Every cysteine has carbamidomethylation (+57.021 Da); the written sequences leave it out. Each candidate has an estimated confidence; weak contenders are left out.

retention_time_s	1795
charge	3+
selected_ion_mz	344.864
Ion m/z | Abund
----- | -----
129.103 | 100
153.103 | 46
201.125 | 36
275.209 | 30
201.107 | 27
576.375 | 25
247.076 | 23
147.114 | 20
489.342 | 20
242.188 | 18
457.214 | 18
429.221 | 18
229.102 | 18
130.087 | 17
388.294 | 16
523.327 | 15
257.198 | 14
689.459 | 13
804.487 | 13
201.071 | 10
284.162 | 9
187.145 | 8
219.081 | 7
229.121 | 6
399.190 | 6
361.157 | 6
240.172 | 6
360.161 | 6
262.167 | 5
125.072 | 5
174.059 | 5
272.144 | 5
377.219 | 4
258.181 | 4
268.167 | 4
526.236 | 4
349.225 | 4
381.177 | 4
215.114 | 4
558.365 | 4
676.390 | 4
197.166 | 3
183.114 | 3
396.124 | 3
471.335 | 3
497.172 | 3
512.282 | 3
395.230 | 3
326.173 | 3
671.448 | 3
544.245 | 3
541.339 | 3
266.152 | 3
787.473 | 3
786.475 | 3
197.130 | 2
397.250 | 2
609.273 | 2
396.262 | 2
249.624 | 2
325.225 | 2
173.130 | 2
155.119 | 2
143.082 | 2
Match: PMDLSTIKK
Est. probability: 0.99
Modified residues: none | Theoretical neutral mass: 1031.5685 Da | Share of listed intensity explained: 57% | Bonds covered: 7 of 8
Ion assignments:
147.11 y1
275.21 y2
388.29 y3
489.34 y4
576.38 y5
689.46 y6
804.49 y7
229.10 b2
457.21 b4
544.25 b5
129.10 y1-H2O
130.09 y1-NH3
257.20 y2-H2O
258.18 y2-NH3
471.34 y4-H2O
558.37 y5-H2O
671.45 y6-H2O
786.48 y7-H2O
526.24 b5-H2O
201.11 a2
429.22 a4
360.16 internal MDL
787.47 y7-H2O isotope

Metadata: The sample comes from Homo sapiens. The protease used was trypsin. The experiment used HCD for fragmentation.